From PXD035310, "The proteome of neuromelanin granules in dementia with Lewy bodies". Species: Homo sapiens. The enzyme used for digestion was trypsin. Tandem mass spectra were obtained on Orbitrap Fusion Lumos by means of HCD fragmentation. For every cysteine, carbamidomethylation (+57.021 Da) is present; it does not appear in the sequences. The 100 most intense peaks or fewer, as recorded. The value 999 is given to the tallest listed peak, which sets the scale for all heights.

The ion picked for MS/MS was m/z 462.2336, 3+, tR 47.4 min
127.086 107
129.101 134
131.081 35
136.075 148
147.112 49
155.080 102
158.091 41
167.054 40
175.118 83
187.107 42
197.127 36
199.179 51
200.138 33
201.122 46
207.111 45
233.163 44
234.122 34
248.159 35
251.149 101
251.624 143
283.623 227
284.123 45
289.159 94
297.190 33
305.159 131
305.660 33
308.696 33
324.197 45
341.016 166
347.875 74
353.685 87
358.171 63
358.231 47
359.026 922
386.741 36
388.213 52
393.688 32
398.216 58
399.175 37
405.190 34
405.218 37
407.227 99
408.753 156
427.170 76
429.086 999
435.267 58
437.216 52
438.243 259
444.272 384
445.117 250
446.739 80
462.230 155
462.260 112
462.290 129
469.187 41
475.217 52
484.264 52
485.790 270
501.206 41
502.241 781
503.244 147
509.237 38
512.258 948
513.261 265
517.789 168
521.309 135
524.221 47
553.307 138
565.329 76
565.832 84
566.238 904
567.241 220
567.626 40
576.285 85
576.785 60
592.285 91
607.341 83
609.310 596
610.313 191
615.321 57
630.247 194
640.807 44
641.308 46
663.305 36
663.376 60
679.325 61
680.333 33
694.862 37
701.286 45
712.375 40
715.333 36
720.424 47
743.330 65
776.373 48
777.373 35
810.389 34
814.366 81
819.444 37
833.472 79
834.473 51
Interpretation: IHFNPPLPM(ox)M(ox)R (high, 99%)
Formula: C62H97N17O15S2 | Precursor error: -0.1 ppm | Backbone bonds with an ion: 8 of 10 | Protein: Amine oxidase [flavin-containing] B (MAOB, P27338) | Protein positions: 272-282
Ion assignments:
175.118: y1
469.187: y3
566.238: y4
283.623: y4^2+
679.325: y5
776.373: y6
437.216: y7^2+
251.149: b2
398.216: b3
512.258: b4
609.310: b5
305.159: b5^2+
353.685: b6^2+
819.444: b7
158.091: y1-17
405.190: y3-64
502.241: y4-64
251.624: y4-64^2+
615.321: y5-64
712.375: y6-64
405.218: y7-64^2+
592.285: b5-17
484.264: a4
462.230: p^3+
399.175: HFN internal
284.123: y4^2+ isotope
305.660: b5^2+ isotope
503.244: y4-64 isotope
513.261: b4 isotope
567.241: y4 isotope
610.313: b5 isotope
680.333: y5 isotope
777.373: y6 isotope